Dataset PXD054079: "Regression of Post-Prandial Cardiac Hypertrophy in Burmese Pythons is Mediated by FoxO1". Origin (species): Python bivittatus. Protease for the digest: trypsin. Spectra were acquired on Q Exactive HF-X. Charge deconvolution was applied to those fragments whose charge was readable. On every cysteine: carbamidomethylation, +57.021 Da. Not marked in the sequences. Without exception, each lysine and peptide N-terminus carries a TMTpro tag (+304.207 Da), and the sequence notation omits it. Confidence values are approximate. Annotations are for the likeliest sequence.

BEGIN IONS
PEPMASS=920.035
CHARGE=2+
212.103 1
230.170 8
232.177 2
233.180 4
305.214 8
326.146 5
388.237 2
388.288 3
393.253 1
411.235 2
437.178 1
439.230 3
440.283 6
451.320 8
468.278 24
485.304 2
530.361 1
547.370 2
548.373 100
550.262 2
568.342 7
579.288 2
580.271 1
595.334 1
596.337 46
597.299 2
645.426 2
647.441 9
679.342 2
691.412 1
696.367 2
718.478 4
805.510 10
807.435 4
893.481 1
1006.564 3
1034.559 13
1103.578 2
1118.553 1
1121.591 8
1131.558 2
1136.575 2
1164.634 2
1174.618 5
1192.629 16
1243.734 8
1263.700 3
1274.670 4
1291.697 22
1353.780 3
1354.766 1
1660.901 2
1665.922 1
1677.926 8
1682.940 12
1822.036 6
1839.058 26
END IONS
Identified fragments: 451.320 -> y(1) | 548.373 -> y(2) | 647.441 -> y(3) | 718.478 -> y(4) | 805.510 -> y(5) | 1243.734 -> y(9) | 468.278 -> b(1) | 596.337 -> b(2) | 807.435 -> b(4) | 1034.559 -> b(6) | 1121.591 -> b(7) | 1192.629 -> b(8) | 1291.697 -> b(9) | 530.361 -> y(2)-H2O | 1353.780 -> y(10)-H2O | 1354.766 -> y(10)-NH3 | 1103.578 -> b(7)-H2O | 1174.618 -> b(8)-H2O | 1274.670 -> b(9)-NH3 | 440.283 -> a(1) | 568.342 -> a(2) | 1006.564 -> a(6) | 1164.634 -> a(8) | 1263.700 -> a(9) | 1839.058 -> precursor | 212.103 -> internal-PN | 326.146 -> internal-PNN | 439.230 -> internal-PNNI | 597.299 -> internal-PNNISA | 305.214 -> intact tag
Sequence: YQPNNISAVPK (prob. 0.99)
Mods: only the fixed ones; Calculated mass: 1838.0547 Da; Cleavages seen: 8 of 10; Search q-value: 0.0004; Protein's organism: Python bivittatus